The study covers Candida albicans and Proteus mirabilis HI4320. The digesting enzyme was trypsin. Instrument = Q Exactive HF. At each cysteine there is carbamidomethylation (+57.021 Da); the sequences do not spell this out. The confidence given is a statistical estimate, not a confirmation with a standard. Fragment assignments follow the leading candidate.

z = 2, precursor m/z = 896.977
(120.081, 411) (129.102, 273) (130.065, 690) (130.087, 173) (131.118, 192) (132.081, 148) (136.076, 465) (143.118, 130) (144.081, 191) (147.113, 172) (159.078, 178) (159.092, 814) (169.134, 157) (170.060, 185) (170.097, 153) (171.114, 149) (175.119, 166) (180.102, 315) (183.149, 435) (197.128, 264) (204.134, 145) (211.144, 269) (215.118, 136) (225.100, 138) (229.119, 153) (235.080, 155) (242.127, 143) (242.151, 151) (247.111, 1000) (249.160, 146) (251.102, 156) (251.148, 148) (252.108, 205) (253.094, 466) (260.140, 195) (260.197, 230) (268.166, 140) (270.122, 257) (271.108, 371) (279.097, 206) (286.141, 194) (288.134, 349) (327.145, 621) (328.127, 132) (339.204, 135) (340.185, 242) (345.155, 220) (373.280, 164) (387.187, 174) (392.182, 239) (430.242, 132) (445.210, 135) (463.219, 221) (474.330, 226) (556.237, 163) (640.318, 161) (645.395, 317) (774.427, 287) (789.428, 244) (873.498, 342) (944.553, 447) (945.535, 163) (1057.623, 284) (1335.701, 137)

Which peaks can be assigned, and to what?
147.113 → y1 +K
260.197 → y2 +I
373.280 → y3 +L
474.330 → y4 +T
645.395 → y6 +GN
774.427 → y7 +E
873.498 → y8 +V
944.553 → y9 +A
1057.623 → y10 +L
1335.701 → y12 +DY
288.134 → b2 +WT
345.155 → b3 +G
129.102 → y1-18
130.087 → y1-17
270.122 → b2-18
327.145 → b3-18
260.140 → a2
286.141 → int. GID
387.187 → int. TGID
392.182 → int. IDY
463.219 → int. DYLA
136.076 → Y immonium
159.092 → W immonium

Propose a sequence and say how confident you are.
WTGIDYLAVEGNTLIK (0.99)

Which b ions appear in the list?
b2 and b3.

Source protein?
FAD:protein FMN transferase (apbE, B4EUU0, Proteus mirabilis), residues 149 to 164.

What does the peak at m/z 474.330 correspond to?
The ion y4 accounts for m/z 474.330: the last 4 residues (TLIK), charge 1+.